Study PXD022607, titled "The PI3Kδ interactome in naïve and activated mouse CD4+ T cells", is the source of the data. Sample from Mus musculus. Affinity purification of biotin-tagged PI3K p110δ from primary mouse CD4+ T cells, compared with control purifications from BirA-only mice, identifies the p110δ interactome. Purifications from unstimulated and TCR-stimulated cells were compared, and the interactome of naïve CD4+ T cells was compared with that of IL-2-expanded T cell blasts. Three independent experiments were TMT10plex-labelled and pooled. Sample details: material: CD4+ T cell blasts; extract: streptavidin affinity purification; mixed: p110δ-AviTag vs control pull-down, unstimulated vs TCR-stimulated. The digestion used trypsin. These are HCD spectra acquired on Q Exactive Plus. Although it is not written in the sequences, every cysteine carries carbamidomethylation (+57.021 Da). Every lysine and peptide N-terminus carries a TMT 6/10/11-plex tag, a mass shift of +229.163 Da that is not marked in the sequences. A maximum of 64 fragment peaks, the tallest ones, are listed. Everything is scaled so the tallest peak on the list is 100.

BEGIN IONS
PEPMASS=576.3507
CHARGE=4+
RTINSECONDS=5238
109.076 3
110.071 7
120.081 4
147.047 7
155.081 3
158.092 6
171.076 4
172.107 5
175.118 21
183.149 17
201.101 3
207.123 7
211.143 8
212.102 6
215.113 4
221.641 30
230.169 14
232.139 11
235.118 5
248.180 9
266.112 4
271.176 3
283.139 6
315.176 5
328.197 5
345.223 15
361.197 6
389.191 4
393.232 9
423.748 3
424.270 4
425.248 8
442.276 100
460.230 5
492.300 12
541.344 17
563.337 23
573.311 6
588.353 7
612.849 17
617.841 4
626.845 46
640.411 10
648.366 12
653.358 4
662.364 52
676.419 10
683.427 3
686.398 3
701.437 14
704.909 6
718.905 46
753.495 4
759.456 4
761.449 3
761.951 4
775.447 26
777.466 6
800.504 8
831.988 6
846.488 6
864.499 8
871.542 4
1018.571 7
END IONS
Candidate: YVALTSPGPHALLLVVPLGR (very high)
Molecular formula: C106[13C]4H181N26[15N]O26 | Calculated mass: 2301.3776 Da | Mass error: -1.7 ppm | Bond coverage: 17 of 19 | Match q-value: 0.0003 | Protein: GTPase IMAP family member 4 (Gimap4, Q99JY3) | Position in protein: 106-125 | Measured neutral mass: 2301.374 Da | Stretches of unproven order: P7-G8, P9-H10
Peak identities:
imm H: 110.071
internal-PG: 155.081
y1-NH3: 158.092
y1: 175.118
internal-PL-CO: 183.149
internal-PH-CO: 207.123
internal-PL: 211.143
y2-NH3: 215.113
y4^2+: 221.641
intact tag: 230.169
y2: 232.139
internal-PH: 235.118
y5^2+: 271.176
y3-NH3: 328.197
y3: 345.223
internal-PGPH: 389.191
b1: 393.232
y4-NH3: 425.248
y4: 442.276
internal-PGPHA: 460.230
b2: 492.300
y5: 541.344
b3: 563.337
internal-PGPHAL: 573.311
b10-H2O^2+: 617.841
b10^2+: 626.845
y6: 640.411
b11-H2O^2+: 653.358
b11^2+: 662.364
b4: 676.419
b12^2+: 718.905
y7: 753.495
b5-H2O: 759.456
b13^2+: 775.447
b5: 777.466
b14^2+: 831.988
b6-H2O: 846.488
b6: 864.499
b8: 1018.571